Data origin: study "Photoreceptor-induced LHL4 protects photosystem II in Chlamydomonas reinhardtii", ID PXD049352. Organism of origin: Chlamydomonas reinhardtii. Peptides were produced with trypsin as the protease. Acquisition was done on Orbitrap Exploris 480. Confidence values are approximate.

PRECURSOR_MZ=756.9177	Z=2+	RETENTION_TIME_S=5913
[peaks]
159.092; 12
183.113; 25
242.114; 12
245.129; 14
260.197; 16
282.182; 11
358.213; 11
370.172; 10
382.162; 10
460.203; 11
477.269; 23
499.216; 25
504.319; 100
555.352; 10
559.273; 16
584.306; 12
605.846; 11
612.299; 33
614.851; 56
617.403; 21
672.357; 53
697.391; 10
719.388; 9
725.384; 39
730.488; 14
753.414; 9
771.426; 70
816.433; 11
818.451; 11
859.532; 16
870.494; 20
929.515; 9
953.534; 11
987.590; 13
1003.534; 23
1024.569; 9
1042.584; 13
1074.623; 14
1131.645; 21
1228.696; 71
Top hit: AAAWALLAAAATAAGGR
Posterior probability: 60%
Fragment matches: 159.092 [immonium W], 697.391 [b7], 816.433 [y10], 929.515 [y11], 1042.584 [y12]
Likely interfering peptide: DTKDVLVVTAPGSGAEIIPFLK, 3+, precursor 757.43. Ions: 260.197 [y2], 460.203 [b4], 504.319 [y4], 559.273 [b5], 617.403 [y5], 672.357 [b6], 730.488 [y6], 771.426 [b7], 859.532 [y7], 870.494 [b8], 987.590 [y9], 1074.623 [y10], 1131.645 [y11], 1228.696 [y12]